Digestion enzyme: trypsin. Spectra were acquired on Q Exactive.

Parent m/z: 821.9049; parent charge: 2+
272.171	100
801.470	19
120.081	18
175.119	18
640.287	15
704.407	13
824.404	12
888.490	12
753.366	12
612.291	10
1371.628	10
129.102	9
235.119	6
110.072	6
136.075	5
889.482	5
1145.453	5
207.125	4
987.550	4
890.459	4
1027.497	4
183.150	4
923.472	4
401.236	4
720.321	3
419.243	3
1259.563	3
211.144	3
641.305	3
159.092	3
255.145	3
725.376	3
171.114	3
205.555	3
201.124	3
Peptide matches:
- (-17.03)-QFFPHLAVGFEDPR	0.90
Theoretical neutral mass: 1641.7940 Da
Bonds covered: 6 of 13
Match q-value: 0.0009
Residues whose order the peaks leave open: Q1-H5, G9-D12
Peak labels:
110.072  Imm-H
120.081  Imm-F
171.114  internal-AV
175.119  y1
235.119  internal-PH
255.145  y2-NH3
272.171  y2
612.291  a5
640.287  b5
720.321  y6
725.376  a6
753.366  b6
824.404  b7
923.472  b8
1371.628  b12